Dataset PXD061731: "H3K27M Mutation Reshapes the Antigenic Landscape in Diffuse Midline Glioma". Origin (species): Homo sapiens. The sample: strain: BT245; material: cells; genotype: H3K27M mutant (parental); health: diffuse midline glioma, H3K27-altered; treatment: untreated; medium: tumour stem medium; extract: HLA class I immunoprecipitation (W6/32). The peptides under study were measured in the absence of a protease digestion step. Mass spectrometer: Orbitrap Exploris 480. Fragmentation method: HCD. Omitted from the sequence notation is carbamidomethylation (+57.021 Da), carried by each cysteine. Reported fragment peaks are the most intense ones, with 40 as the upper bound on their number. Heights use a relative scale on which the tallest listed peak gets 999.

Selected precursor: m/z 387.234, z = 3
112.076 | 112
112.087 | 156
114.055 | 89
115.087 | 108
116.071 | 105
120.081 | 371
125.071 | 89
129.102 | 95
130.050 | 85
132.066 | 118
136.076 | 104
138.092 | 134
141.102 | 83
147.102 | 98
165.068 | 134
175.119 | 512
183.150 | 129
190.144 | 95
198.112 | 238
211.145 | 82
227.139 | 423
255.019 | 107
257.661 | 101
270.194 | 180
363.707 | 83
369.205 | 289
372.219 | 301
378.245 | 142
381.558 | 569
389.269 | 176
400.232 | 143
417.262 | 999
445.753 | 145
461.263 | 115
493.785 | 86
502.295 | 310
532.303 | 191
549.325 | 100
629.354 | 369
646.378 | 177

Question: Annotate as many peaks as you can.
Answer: 175.12 y1 +R, 549.33 y4 +AFR, 646.38 y5 +P, 372.22 y6++ +P, 445.75 y7++ +F, 502.30 y8++ +L, 270.19 b2 +RL, 417.26 b3 +F, 257.66 b4++ +P, 461.26 y3-NH3, 532.30 y4-NH3, 629.35 y5-NH3, 363.71 y6-NH3++, 493.79 y8-NH3++, 400.23 b3-NH3, 389.27 a3, 381.56 prec-NH3+++, 112.09 imm. R-NH3, 120.08 imm. F

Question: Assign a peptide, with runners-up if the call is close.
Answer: RLFPPAFRR
Certainty: very strong